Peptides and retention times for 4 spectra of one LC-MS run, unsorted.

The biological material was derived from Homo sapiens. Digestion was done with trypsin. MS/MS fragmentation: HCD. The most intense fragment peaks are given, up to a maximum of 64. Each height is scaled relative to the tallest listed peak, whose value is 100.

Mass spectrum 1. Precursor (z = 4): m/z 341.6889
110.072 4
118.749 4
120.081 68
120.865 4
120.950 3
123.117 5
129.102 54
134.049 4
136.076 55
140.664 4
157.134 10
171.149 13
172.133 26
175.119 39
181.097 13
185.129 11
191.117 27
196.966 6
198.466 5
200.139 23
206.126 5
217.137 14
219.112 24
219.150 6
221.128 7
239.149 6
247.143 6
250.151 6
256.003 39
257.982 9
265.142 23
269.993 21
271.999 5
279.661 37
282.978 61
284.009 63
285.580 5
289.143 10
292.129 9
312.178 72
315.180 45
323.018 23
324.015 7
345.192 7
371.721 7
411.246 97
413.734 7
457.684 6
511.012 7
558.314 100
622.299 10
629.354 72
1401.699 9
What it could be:
- AKYQMLAFVHR - high
Peak assignments: imm. H = 110.072; imm. F = 120.081; imm. Y = 136.076; int(LA-CO) = 157.134; y1 = 175.119; int(LA) = 185.129; int(AF-CO) = 191.117; b2 = 200.139; y3++ = 206.126; int(AF) = 219.112; int(FV-CO) = 219.150; int(FV) = 247.143; y4++ = 279.661; int(YQ) = 292.129; y2 = 312.178; y5++ = 315.180; b3-H2O = 345.192; y6++ = 371.721; y3 = 411.246; y4 = 558.314; b5 = 622.299; y5 = 629.354
Retention time: 37.9 min

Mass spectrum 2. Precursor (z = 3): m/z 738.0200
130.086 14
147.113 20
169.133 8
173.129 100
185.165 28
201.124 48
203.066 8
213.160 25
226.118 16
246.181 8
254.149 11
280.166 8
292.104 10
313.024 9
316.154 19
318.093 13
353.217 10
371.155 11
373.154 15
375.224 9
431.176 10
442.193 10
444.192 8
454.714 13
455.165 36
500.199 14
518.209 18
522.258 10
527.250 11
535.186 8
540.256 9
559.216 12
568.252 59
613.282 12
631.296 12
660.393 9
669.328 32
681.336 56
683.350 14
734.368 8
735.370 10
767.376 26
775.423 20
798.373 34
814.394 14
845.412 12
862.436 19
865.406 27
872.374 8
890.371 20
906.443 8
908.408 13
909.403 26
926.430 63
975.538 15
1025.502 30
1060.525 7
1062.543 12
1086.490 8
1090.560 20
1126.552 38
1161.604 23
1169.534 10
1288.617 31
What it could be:
- SLDSDLSDGPVTVQEFM(ox)EVK - high
Peak assignments: y1-NH3 = 130.086; y1 = 147.113; a2 = 173.129; b2 = 201.124; int(DS) = 203.066; y2 = 246.181; int(GPV) = 254.149; b3 = 316.154; int(DSD) = 318.093; y3 = 375.224; int(LDSD) = 431.176; y7-H2O++ = 454.714; b5-H2O = 500.199; b5 = 518.209; y4 = 522.258; b6-H2O = 613.282; b6 = 631.296; y5 = 669.328; y12-H2O++ = 681.336; y6-CH4SO = 734.368; y6 = 798.373; y7-CH4SO = 862.436; b9-H2O = 872.374; b9 = 890.371; y7-H2O = 908.408; y7-NH3 = 909.403; y7 = 926.430; y8 = 1025.502; y9-CH4SO = 1062.543; b11 = 1086.490; y9 = 1126.552; b12-H2O = 1169.534
Retention time: 45.7 min

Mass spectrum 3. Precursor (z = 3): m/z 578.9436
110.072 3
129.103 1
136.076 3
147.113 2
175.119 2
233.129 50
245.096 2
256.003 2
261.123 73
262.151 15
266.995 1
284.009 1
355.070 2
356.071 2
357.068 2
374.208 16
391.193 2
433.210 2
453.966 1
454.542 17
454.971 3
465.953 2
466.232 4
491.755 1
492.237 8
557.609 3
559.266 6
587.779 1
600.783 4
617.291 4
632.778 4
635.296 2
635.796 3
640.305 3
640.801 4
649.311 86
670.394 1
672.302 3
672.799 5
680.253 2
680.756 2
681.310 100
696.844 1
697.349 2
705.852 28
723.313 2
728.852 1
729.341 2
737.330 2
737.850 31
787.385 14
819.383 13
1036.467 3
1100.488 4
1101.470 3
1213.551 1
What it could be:
- PYLPM(ox)GEASRPEESR - high
Peak assignments: imm. Y = 136.076; y1 = 175.119; a2 = 233.129; int(PM(ox)) = 245.096; b2 = 261.123; y2 = 262.151; b3 = 374.208; y3 = 391.193; y12+++ = 454.542; y8++ = 466.232; y13+++ = 492.237; p-CH4SO+++ = 557.609; y10++ = 559.266; y11-CH4SO++ = 600.783; y5 = 617.291; y11++ = 632.778; y12-CH4SO++ = 649.311; y12-H2O++ = 672.302; y12-NH3++ = 672.799; y12++ = 681.310; y13-CH4SO++ = 705.852; y13-H2O++ = 728.852; y13-NH3++ = 729.341; b13++ = 737.330; y13++ = 737.850; y14-CH4SO++ = 787.385; y14++ = 819.383; y10-NH3 = 1100.488
Retention time: 29.1 min

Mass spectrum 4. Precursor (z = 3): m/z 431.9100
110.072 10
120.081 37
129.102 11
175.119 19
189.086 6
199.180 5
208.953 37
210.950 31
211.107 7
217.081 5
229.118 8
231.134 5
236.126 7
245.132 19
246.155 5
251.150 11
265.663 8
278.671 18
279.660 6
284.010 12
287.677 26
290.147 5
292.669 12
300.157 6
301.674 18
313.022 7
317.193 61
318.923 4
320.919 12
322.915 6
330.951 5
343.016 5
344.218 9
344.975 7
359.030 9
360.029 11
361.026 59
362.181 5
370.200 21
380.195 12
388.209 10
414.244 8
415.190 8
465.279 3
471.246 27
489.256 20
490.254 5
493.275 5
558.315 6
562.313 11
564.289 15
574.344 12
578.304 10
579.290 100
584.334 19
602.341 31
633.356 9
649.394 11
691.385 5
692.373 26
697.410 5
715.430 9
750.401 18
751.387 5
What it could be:
- HLHTLIFN(deam)AAR - fairly high
Peak assignments: imm. H = 110.072; imm. F = 120.081; y1 = 175.119; b4-H2O++ = 236.126; b4++ = 245.132; y2 = 246.155; b2 = 251.150; y5++ = 290.147; b5-H2O++ = 292.669; b5++ = 301.674; y3 = 317.193; b3-H2O = 370.200; b3 = 388.209; y4-NH3 = 415.190; int(LHTL) = 465.279; b4-H2O = 471.246; b4 = 489.256; a5 = 574.344; y5 = 579.290; b5-H2O = 584.334; b5 = 602.341; y6 = 692.373; b6-H2O = 697.410; b6 = 715.430
Retention time: 36.6 min